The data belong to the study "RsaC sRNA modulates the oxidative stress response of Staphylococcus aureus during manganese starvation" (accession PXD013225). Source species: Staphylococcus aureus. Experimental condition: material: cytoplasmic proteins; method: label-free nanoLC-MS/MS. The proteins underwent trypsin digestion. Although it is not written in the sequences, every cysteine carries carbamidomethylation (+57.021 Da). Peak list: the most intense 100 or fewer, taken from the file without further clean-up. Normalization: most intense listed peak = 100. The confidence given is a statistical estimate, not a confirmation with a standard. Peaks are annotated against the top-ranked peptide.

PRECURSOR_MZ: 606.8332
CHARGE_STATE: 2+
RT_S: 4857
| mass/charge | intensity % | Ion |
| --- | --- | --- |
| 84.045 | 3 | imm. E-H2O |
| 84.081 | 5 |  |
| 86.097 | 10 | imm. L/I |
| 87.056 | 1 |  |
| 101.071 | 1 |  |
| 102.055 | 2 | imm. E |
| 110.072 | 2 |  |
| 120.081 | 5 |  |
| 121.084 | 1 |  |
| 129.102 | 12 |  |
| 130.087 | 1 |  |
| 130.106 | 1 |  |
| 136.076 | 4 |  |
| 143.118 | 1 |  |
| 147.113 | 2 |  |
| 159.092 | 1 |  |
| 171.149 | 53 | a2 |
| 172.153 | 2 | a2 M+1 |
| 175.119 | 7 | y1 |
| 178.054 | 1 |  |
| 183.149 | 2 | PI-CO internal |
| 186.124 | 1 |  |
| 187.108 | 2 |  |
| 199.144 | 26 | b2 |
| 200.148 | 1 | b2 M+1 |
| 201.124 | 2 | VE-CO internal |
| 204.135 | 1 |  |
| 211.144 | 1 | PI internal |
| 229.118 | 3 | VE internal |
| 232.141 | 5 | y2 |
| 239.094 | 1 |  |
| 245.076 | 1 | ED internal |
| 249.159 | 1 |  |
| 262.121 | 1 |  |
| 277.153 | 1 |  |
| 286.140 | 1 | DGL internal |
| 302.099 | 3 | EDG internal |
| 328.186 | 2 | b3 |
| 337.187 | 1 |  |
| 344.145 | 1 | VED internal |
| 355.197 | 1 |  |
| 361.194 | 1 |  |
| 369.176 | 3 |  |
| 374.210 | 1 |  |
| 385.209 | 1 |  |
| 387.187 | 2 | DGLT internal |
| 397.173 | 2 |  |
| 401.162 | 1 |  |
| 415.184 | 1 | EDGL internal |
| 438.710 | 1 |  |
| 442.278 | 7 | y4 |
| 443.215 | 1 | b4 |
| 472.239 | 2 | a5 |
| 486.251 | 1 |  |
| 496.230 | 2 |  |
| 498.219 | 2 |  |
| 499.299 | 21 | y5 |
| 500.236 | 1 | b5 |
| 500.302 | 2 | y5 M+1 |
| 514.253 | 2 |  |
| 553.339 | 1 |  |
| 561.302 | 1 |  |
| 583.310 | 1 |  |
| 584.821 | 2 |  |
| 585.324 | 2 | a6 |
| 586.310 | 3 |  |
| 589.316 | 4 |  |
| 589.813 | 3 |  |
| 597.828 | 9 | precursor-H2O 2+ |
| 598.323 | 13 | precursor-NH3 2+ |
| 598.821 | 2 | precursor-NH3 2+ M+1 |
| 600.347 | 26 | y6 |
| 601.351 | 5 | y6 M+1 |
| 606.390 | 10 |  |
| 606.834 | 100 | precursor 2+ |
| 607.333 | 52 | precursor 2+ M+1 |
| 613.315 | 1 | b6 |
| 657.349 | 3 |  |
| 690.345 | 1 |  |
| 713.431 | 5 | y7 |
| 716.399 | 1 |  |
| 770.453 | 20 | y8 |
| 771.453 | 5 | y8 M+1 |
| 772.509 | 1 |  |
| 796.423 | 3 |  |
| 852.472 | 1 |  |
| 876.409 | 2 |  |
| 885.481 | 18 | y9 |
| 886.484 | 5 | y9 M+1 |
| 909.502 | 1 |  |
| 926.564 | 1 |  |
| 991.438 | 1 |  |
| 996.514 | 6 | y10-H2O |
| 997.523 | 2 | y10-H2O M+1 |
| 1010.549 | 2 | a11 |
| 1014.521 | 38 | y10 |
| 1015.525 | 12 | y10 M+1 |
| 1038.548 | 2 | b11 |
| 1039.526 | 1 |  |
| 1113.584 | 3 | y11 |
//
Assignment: VVEDGLTGPIGR (confident, 99%)
Intensity explained: 83%
Backbone bonds with an ion: 10 of 11
From protein: Aspartate--tRNA ligase (aspS, P67014)
Taxon: Staphylococcus aureus
Observed mass: 1211.652 Da
Order not fixed by the main ion series: P9-I10